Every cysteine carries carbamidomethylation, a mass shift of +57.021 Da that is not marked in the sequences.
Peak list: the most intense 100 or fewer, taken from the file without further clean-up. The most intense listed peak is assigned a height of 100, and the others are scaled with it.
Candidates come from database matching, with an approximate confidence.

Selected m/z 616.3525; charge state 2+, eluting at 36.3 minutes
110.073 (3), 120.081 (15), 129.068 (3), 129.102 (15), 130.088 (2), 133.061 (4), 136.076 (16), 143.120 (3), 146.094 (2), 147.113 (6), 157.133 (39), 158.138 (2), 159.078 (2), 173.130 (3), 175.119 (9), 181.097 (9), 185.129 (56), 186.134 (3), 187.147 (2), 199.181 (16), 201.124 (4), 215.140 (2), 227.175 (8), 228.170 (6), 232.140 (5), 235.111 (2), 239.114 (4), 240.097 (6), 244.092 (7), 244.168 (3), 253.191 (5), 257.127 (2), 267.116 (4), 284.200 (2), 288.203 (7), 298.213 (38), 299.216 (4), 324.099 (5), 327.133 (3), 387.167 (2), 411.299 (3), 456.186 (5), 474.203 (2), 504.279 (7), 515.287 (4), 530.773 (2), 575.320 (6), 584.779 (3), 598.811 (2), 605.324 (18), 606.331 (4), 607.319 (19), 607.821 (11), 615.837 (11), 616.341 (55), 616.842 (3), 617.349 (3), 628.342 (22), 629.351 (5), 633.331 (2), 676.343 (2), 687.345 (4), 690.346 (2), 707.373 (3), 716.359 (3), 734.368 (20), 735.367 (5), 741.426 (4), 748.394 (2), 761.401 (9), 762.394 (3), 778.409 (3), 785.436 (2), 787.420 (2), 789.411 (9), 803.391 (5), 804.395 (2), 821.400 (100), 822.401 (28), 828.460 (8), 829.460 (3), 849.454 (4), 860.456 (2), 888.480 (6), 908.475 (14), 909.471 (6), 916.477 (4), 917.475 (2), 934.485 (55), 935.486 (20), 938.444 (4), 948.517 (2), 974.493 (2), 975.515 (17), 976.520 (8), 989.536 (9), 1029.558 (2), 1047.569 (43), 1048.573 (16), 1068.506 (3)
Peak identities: y1 175.119 | y2 288.203 | y4 504.279 | y5 605.324 | y6 734.368 | y7 821.400 | y8 934.485 | y9 1047.569 | b2 185.129 | b3 298.213 | b4 411.299 | y6-H2O 716.359 | y7-H2O 803.391 | y8-H2O 916.477 | y9-H2O 1029.558 | y9-H2O 2+ 515.287 | a2 157.133 | int LS-CO 173.130 | int IL-CO 199.181 | int LS 201.124 | int IL 227.175 | a2 isotope 158.138 | b2 isotope 186.134 | b3 isotope 299.216 | y5 isotope 606.331 | y6 isotope 735.367 | y7-H2O isotope 804.395 | y7 isotope 822.401 | y8-H2O isotope 917.475 | y8 isotope 935.486 | y9 isotope 1048.573
Suggested sequence: AILLSETSEIR (very likely)
Modified residues: none; Calculated monoisotopic mass: 1230.6820 Da; Error: +6.9 ppm; Backbone bonds with an ion: 8 of 10; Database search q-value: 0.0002; Protein match: Putative C-type lectin domain family 4 member M-like (SMAX5B_000443, A0A2U9CJC1); Order taken from the database: A1-I2, S8-E9
Likely interfering peptide: DQTVVDPFSPK [z=2] - y1 147.113 | b2 244.092 | y2 244.168 | y5 575.320 | y6 690.346 | y7 789.411 | y8 888.480 | y9 989.536

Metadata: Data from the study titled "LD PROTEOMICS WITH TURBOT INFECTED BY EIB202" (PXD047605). The sample is from Scophthalmus maximus. The sample: material: liver lipid droplets; time: 48 hours post-injection; treatment: PBS injection (control). Proteins were proteolysed with trypsin. The instrument was Q Exactive HF, and the fragmentation method was HCD.